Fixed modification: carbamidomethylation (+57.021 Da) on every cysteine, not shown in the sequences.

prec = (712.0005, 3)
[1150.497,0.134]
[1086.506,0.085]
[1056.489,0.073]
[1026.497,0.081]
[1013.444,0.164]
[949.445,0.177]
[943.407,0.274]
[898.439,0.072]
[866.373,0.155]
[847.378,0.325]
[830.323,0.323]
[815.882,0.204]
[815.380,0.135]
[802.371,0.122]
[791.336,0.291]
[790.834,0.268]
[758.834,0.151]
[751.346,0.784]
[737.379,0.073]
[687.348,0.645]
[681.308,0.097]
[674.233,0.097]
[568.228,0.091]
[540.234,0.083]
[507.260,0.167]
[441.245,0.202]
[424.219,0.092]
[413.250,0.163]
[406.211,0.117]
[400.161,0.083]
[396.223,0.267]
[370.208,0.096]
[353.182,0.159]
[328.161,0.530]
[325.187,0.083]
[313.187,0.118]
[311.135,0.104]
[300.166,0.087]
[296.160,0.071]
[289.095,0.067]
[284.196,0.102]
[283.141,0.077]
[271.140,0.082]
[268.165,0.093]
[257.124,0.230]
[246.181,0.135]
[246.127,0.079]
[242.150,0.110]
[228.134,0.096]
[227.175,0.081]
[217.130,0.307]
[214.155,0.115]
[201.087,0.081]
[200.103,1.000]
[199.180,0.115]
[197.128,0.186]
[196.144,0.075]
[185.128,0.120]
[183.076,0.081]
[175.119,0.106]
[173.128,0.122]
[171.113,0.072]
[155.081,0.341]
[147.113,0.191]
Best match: AGAQIIGVNCHFDPM[Oxidation]TCVK
Estimated confidence: near certain
Theoretical neutral mass: 2132.9806 Da | Bonds covered: 12 of 18 | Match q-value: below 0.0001 | Neutral mass: 2132.980 Da | Residues whose order the peaks leave open: A1-A3, G7-C10, P14-M15
Identified fragments: b3 (200.103), y6 (751.346), y6-CH4SO (687.348), b4 (328.161), y14++ (847.378), y13++ isotope (791.336), y13++ (790.834), int(GAQ) (257.124), y14-CH4SO++ isotope (815.882), b5 (441.245), y1 (147.113), y8-CH4SO (949.445), y4 (507.260), y8 (1013.444), a5 (413.250), y7 (866.373), y13-CH4SO++ (758.834), y2 (246.181), y14-CH4SO++ (815.380), y9 (1150.497), y7-CH4SO (802.371), int(AQI) (313.187), y3 (406.211), b4-NH3 (311.135), int(IIG) (284.196), int(GAQI) (370.208), b5-NH3 (424.219), a4 (300.166), y9-CH4SO (1086.506), int(HFD) (400.161), int(GVN) (271.140)

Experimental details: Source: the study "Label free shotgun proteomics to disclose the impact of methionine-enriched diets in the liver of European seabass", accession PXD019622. Sample organism: Dicentrarchus labrax. The protein sample was treated with trypsin for digestion. Spectrometer: Q Exactive.